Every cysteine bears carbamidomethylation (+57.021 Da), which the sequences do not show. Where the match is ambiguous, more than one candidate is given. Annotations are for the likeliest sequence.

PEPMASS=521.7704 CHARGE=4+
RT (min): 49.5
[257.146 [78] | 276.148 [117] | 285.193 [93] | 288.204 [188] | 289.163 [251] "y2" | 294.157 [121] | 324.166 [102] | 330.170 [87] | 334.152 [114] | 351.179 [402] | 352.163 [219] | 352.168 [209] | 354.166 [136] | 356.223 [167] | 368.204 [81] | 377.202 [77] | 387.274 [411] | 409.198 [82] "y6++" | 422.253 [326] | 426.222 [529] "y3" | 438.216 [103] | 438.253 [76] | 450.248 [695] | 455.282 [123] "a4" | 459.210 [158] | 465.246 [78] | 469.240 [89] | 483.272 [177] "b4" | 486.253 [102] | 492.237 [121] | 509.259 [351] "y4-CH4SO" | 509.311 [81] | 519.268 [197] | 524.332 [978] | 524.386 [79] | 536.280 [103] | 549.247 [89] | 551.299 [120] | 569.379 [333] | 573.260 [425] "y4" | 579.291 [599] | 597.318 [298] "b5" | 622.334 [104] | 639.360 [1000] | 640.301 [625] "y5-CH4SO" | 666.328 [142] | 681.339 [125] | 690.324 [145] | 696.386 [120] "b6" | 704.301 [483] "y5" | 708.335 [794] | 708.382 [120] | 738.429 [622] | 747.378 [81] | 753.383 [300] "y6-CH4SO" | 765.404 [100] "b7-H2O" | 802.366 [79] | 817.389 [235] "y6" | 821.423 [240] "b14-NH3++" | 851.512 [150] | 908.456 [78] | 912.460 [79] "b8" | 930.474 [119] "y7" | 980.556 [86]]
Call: FVVHNVSELELLMM(ox)HNR (firm)
Modifications: oxidation on M14; Formula: C91H146N26O26S2; Calculated monoisotopic mass: 2083.0343 Da; Precursor error: +8.7 ppm; Bond coverage: 10 of 16; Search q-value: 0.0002; Organism: Hordeum vulgare; Observed mass: 2083.052 Da; Stretches of unproven order: F1-H4, S7-E8, L9-E10, N16-R17
Probably co-isolated: HGVGVEEIVDHVLR (3+), giving 288.204 -> y2, 294.157 -> b3, 351.179 -> b4, 387.274 -> y3, 450.248 -> b5, 524.332 -> y4, 579.291 -> b6, 639.360 -> y5, 708.335 -> b7, 738.429 -> y6, 851.512 -> y7, 980.556 -> y8

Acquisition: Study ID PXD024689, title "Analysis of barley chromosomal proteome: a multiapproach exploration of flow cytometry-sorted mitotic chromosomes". Sample source (organism): Hordeum vulgare. The study characterises the proteome of barley mitotic metaphase chromosomes purified by flow cytometric sorting, testing several nuclease-assisted protein extraction and peptide fractionation protocols. Enrichment of chromosomal proteins was assessed against the original root-tip homogenate and the chromosome-depleted fraction. Recorded for this sample: strain: Morex. The proteins underwent trypsin digestion. Spectra from maXis.